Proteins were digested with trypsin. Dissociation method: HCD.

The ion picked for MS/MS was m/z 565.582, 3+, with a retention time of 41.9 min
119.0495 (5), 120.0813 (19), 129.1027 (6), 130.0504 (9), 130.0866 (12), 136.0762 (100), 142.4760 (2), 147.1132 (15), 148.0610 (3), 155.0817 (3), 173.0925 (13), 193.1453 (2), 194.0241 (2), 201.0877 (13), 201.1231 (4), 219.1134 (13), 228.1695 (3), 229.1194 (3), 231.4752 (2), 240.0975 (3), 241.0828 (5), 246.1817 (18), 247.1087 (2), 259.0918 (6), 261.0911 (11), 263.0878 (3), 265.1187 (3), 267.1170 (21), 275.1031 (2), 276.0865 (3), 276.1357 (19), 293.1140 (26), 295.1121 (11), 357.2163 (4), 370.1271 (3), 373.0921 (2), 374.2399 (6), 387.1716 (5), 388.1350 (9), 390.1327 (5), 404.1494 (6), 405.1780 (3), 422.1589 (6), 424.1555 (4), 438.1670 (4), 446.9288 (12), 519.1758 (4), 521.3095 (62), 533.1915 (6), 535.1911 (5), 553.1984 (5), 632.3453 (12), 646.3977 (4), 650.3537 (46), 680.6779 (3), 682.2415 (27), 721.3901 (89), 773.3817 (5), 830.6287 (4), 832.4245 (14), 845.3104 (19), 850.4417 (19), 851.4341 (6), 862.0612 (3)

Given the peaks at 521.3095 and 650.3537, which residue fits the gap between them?
The step is 129.0442; glutamate (E) has residue mass 129.0426 and matches it.

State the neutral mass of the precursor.
It is 1693.724 Da, since (m/z − 1.00728) × 3 gives that value.

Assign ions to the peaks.
147.1132 y1; 246.1817 y2; 374.2399 y3; 521.3095 y4; 650.3537 y5; 721.3901 y6; 850.4417 y7; 295.1121 b2; 424.1555 b3; 553.1984 b4; 682.2415 b5; 845.3104 b6; 129.1027 y1-H2O; 130.0866 y1-NH3; 228.1695 y2-H2O; 357.2163 y3-NH3; 632.3453 y5-H2O; 832.4245 y7-H2O; 535.1911 b4-H2O; 267.1170 a2; 173.0925 internal-EA-CO; 201.0877 internal-EA; 241.0828 internal-EE-H2O; 259.0918 internal-EE; 261.0911 internal-ME; 265.1187 internal-EY-CO; 275.1031 internal-EY-H2O; 276.1357 internal-FQ; 293.1140 internal-EY; 370.1271 internal-EEE-H2O; 388.1350 internal-EEE; 390.1327 internal-MEE; 404.1494 internal-EEY-H2O; 405.1780 internal-EFQ; 422.1589 internal-EEY; 519.1758 internal-MEEE; 120.0813 imm. F; 136.0762 imm. Y

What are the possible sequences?
YMEEEYEAEFQVK [99%]